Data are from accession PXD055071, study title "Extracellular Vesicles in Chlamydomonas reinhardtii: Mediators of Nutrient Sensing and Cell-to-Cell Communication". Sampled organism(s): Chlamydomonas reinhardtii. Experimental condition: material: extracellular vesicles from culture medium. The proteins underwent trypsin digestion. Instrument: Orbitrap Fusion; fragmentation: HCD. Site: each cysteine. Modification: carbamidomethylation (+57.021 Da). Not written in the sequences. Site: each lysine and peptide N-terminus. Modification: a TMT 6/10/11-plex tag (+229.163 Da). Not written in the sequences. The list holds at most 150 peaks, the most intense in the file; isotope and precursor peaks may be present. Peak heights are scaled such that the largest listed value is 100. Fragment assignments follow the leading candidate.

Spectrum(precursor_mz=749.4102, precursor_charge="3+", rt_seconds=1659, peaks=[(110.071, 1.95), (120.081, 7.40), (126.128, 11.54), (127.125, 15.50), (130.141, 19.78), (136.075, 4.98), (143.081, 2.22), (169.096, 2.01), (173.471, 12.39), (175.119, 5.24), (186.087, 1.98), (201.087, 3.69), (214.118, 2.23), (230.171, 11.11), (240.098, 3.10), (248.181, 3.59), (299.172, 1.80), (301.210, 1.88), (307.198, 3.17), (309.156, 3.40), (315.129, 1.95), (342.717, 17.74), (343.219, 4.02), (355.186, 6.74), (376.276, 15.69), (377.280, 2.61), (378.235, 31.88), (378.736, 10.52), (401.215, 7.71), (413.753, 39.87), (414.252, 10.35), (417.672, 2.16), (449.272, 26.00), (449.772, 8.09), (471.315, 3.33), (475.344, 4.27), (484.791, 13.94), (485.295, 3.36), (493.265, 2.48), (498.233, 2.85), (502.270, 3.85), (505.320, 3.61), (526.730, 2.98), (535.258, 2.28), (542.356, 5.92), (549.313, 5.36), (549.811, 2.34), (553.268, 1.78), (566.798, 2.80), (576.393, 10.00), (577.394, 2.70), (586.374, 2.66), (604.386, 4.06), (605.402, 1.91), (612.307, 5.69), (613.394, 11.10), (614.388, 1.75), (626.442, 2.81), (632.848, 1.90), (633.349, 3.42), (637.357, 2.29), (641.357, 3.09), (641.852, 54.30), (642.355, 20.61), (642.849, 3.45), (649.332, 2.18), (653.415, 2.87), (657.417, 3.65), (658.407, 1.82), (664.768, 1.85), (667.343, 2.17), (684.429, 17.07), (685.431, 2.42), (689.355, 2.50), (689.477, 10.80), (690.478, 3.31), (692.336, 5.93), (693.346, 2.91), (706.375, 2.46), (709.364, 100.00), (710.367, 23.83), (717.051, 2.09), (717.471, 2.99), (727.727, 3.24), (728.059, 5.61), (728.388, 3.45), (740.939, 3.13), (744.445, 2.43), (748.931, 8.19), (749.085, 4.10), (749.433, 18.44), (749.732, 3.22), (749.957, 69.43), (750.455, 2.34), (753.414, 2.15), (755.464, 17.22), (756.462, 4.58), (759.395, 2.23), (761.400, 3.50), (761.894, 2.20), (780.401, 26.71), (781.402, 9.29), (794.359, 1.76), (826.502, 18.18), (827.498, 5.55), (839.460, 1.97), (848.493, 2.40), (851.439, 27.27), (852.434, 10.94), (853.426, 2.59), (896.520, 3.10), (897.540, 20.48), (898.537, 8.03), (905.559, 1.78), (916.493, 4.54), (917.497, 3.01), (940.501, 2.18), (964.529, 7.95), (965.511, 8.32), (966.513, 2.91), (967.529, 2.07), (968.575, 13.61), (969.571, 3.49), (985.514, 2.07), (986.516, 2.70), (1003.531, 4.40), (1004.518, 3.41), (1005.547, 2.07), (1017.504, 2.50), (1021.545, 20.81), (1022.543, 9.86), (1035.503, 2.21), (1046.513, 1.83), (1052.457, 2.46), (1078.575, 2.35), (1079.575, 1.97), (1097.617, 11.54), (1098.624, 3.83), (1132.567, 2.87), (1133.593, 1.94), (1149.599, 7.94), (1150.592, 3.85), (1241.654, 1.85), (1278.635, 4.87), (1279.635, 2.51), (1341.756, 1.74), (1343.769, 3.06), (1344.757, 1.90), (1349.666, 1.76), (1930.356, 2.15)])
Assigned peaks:
175.119	y(1)
401.215	y(3)
612.307	y(5)
709.364	y(6)
355.186	y(6)(2+)
780.401	y(7)
851.439	y(8)
964.529	y(9)
1021.545	y(10)
1149.599	y(11)
1278.635	y(12)
301.210	b(1)
471.315	b(3)
542.356	b(4)
613.394	b(5)
684.429	b(6)
755.464	b(7)
826.502	b(8)
897.540	b(9)
968.575	b(10)
1097.617	b(11)
498.233	y(4)-17
692.336	y(6)-17
1003.531	y(10)-18
1004.518	y(10)-17
502.270	y(10)-18(2+)
1132.567	y(11)-17
566.798	y(11)-17(2+)
143.081	internal AA
169.096	internal AP
186.087	internal QG
201.087	internal AE
214.118	internal AAA
299.172	internal QGL
309.156	internal PPN
315.129	internal EQG
230.171	cleaved tag
126.128	tag reporter
127.125	tag reporter
130.141	tag reporter
685.431	b(6) iso1
710.367	y(6) iso1
756.462	b(7) iso1
781.402	y(7) iso1
827.498	b(8) iso1
898.537	b(9) iso1
969.571	b(10) iso1
1022.543	y(10) iso1
1098.624	b(11) iso1
1279.635	y(12) iso1
Top candidate: AAVAAAAAAAEQGLAAPPNPER
ID confidence: 99%
Next best: nothing close
Formula: C94[13C]4H161N28[15N]O31
Theoretical neutral mass: 2245.2018 Da
Mass error: +3.1 ppm
Explained intensity: 45%
Protein's organism: Chlamydomonas reinhardtii